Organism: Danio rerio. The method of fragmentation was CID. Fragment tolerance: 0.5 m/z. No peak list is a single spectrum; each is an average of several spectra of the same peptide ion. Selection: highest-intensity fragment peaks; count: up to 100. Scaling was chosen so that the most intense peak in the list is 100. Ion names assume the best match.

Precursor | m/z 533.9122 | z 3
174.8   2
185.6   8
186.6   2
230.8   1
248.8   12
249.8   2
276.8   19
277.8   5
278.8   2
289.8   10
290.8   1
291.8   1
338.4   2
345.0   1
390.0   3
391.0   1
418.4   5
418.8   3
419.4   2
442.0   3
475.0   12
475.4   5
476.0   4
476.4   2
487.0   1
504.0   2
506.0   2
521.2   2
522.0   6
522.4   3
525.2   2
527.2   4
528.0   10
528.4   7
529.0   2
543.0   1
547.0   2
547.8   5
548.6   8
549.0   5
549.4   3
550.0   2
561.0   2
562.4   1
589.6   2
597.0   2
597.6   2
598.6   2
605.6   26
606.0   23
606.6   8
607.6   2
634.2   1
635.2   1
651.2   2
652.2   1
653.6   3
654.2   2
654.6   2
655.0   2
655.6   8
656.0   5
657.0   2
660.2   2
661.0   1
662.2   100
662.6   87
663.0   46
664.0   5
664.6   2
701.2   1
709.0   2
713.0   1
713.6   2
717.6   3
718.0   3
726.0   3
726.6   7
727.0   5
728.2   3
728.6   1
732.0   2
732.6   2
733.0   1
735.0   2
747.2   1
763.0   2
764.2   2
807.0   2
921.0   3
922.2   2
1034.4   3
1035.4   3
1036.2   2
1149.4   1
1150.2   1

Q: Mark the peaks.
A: 289.8 -> y2 | 418.8 -> y6^2 | 475.0 -> y7^2 | 605.6 -> y9^2 | 662.2 -> y10^2 | 727.0 -> y11^2 | 651.2 -> b5 | 655.6 -> b10^2 | 528.0 -> prec-18^3

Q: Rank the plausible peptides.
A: FEINFLC(cam)DRDDR
Conf.: 99%